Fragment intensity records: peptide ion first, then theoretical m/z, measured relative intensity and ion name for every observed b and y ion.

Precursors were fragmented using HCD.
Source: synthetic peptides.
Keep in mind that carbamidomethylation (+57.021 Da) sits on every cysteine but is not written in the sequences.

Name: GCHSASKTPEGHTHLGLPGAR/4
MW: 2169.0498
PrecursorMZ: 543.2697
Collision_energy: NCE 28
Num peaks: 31
175.119 3 y1
200.619 9 y4++
218.059 6 b2
342.214 2 y7++
355.118 12 b3
364.661 8 b7++
400.230 47 y4
410.743 7 y8++
415.185 45 b8++
442.150 5 b4
447.906 52 y13+++
461.267 3 y9++
481.588 23 y14+++
496.553 15 b14+++
513.187 7 b5
553.255 14 b16+++
558.307 12 y11++
570.336 41 y6
590.950 7 b17+++
600.219 10 b6
605.987 24 y18+++
622.828 11 y12++
625.273 3 b12++
642.308 4 b19+++
651.673 25 y19+++
671.355 100 y13++
683.420 15 y7
721.879 13 y14++
728.314 18 b7
744.326 7 b14++
829.362 11 b8

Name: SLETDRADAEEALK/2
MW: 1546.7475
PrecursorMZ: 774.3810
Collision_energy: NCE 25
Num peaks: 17
147.113 100 y1
201.123 22 b2
260.197 53 y2
330.166 15 b3
331.234 22 y3
460.277 20 y4
501.764 27 y9++
609.268 42 b11++
609.802 19 y11++
644.786 28 b12++
660.356 40 y6
674.323 11 y12++
888.406 38 b8
1088.485 24 b10
1217.528 21 b11
1288.565 72 b12
1401.649 58 b13

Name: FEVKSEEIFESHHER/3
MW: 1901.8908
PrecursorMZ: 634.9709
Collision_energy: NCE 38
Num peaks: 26
175.119 63 y1
277.118 100 b2
289.643 20 y4++
304.162 22 y2
333.159 11 y5++
376.187 5 b3
397.681 5 y6++
441.220 65 y3
471.215 13 y7++
527.757 6 y8++
555.279 6 b9++
578.279 44 y4
591.314 5 b5
592.278 6 y9++
656.799 6 y10++
665.311 73 y5
700.315 22 y11++
764.363 18 y12++
794.354 62 y6
849.399 18 b7
941.422 86 y7
962.483 11 b8
1054.506 25 y8
1183.549 18 y9
1312.592 10 y10
1399.624 20 y11

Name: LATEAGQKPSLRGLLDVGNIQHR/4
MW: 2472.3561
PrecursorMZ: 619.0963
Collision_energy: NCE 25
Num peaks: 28
175.119 8 y1
185.128 40 b2
277.164 5 y4++
286.176 9 b3
312.178 13 y2
334.185 12 y5++
362.696 20 y6++
412.230 66 y7++
415.219 6 b4
440.236 34 y3
486.256 6 b5
550.977 3 b16+++
553.320 16 y4
558.985 4 y15+++
601.683 6 y16+++
611.339 4 y11++
663.376 36 y18+++
667.363 9 y5
687.055 47 y19+++
724.385 21 y6
730.070 31 y20+++
763.752 100 y21+++
787.431 23 y22+++
825.962 68 b16++
837.974 9 y15++
875.497 9 b17++
904.007 12 b18++
961.029 21 b19++